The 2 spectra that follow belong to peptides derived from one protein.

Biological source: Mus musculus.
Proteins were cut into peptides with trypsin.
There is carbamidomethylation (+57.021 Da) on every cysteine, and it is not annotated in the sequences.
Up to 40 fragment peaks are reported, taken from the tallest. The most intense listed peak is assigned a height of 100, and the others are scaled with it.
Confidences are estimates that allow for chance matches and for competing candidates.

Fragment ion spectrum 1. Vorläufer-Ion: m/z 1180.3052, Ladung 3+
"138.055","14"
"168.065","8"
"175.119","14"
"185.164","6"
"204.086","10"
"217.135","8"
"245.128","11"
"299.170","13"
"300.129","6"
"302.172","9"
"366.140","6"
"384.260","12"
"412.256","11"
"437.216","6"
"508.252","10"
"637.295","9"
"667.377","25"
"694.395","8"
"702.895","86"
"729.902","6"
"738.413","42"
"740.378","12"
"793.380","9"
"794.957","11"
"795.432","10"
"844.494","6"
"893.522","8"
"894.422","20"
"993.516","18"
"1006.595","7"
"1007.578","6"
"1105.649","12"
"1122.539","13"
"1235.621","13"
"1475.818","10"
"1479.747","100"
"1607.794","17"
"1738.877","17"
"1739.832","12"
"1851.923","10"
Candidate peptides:
1. ALGGIGPVDLLVNNAALVIMQPFLEVTK[Formyl]EAFDR: probable, 90%
Peak labels: y1+ (175.119), y3+ (437.216), y4+ (508.252), y5+ (637.295), y6+ (793.380), y7+ (894.422), y8+ (993.516), y9+ (1122.539), y10+ (1235.621), y12+ (1479.747), y12++ (740.378), y13+ (1607.794), y14+ (1738.877), y15+ (1851.923), b4+ (299.170), b5+ (412.256), b10+ (893.522), b11+ (1006.595), b12+ (1105.649), b16+ (1475.818), a5+ (384.260), internal PF-CO (217.135), internal PF (245.128), internal NNA (300.129)

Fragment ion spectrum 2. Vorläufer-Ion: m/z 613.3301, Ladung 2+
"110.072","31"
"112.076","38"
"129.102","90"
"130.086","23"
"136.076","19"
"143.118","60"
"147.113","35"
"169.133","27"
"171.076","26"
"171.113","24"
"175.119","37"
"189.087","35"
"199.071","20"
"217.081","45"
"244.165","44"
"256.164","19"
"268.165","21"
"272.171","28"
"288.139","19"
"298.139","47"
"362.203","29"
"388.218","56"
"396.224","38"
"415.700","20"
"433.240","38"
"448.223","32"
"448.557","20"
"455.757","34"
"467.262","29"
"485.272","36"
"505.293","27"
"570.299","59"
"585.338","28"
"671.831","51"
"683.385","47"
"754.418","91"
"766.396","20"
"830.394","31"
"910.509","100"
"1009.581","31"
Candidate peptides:
1. DTVK[Formyl]ALHASGAK: probable, 90%
Peak labels: y1+ (147.113), y4+ (362.203), y5+ (433.240), y6+ (570.299), y7+ (683.385), y8+ (754.418), y9+ (910.509), y9++ (455.757), y10+ (1009.581), y10++ (505.293), b2+ (217.081), y1-H2O+ (129.102), y1-NH3+ (130.086), b2-H2O+ (199.071), b3-H2O+ (298.139), a2+ (189.087), internal VK[Formyl] (256.164), imm(H) (110.072)

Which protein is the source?
Carbonyl reductase [NADPH] 2 (Cbr2, P08074).

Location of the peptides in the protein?
DTVKALHASGAK (22-33), ALGGIGPVDLLVNNAALVIMQPFLEVTKEAFDR (70-102).

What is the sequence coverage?
18% of the protein: 45 of 244 residues.